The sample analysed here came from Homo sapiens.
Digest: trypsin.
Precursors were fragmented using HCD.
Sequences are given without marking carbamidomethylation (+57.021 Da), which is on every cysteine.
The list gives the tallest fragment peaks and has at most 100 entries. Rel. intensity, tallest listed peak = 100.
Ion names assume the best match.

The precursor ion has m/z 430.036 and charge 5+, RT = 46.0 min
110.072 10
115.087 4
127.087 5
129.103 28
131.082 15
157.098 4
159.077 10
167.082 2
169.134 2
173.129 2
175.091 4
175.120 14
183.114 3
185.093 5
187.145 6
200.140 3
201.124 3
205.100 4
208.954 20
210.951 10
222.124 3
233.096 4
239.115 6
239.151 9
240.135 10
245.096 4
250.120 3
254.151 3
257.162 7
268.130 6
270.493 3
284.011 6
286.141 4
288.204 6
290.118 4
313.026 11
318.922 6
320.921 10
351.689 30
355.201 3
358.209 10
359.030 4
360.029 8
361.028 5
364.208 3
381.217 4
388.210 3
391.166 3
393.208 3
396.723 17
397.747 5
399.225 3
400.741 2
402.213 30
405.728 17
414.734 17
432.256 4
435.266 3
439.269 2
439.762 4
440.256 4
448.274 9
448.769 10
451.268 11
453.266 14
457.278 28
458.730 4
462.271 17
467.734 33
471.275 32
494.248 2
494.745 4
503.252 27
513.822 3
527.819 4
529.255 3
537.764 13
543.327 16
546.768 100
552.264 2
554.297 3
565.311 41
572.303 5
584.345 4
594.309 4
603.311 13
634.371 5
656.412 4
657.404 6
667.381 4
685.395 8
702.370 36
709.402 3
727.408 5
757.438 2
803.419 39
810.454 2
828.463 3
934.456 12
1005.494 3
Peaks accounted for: y1 175.120; y2 288.204; y3 451.268; y4 565.311; y5 702.370; y5++ 351.689; y6 803.419; y6++ 402.213; y7 934.456; y7++ 467.734; y8 1005.494; y8++ 503.252; y9++ 546.768; y10++ 603.311; b2 257.162; b3 358.209; b5 543.327; b7 727.408; b7++ 364.208; b8 828.463; b8++ 414.734; b9++ 471.275; b10++ 527.819; y6-H2O++ 393.208; y7-H2O++ 458.730; y8-H2O++ 494.248; y9-H2O++ 537.764; y10-H2O++ 594.309; b2-H2O 239.151; b2-NH3 240.135; b7-H2O 709.402; b7-H2O++ 355.201; b8-H2O 810.454; b8-H2O++ 405.728; b9-H2O++ 462.271; internal TG-CO 131.082; internal PS-CO 157.098; internal TG 159.077; internal PS-H2O 167.082; internal IS-CO 173.129; internal IS-H2O 183.114; internal PS 185.093; internal IS 201.124; internal MT-CO 205.100; internal MT 233.096; internal TH 239.115; internal PST-H2O 268.130; internal PST 286.141; internal SAM 290.118; internal SAMT 391.166; internal PSTI 399.225; imm(H) 110.072
Ranked matches:
1) KQTGKPSTIISAMTHNYLR - high
PTMs: none
Intensity explained: 68%
Residues whose order the peaks leave open: K1-Q2, G4-K5, P6-S7